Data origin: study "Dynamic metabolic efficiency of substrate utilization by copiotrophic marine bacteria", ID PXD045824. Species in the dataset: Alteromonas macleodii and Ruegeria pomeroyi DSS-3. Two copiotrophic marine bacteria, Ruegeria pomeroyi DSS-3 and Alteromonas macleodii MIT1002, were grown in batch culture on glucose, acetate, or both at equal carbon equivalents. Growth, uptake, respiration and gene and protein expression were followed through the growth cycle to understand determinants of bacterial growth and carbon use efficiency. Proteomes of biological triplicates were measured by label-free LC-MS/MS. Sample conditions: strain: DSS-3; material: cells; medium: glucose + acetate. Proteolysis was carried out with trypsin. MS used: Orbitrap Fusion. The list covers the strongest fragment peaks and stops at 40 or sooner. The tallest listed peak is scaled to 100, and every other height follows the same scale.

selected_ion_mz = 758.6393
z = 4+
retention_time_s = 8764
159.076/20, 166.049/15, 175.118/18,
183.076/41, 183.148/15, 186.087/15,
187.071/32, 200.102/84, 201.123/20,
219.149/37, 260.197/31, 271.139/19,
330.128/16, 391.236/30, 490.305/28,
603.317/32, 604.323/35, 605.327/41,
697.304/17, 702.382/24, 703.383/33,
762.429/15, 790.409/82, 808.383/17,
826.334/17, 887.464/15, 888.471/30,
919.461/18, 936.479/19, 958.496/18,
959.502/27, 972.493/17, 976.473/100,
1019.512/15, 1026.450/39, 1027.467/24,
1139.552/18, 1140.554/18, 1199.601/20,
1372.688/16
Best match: AQAEEMLKDEILKNLDTLGEGQDVMLK
Confidence in the match: 0.90
Elemental formula: C129H219N33O46S2
Calculated mass: 3030.5253 Da
Share of listed intensity explained: 54%
Bond coverage: 10 of 26
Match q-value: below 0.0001
Protein: fructose-bisphosphate aldolase (fda, Q5LS70)
Residues: 186-212
Species: Ruegeria pomeroyi
Stretches of unproven order: A1-Q2, E4-I11, L12-L18, G21-Q22, L26-K27
Peak assignments: 260.20 -> y2, 391.24 -> y3, 490.31 -> y4, 605.33 -> y5, 790.41 -> y7, 919.46 -> y8, 976.47 -> y9, 887.46 -> y16 2+, 200.10 -> b2, 271.14 -> b3, 1372.69 -> y24-NH3 2+, 183.08 -> b2-NH3, 1019.51 -> b18-H2O 2+, 159.08 -> int GE-CO, 186.09 -> int GQ, 187.07 -> int GE, 330.13 -> int AEE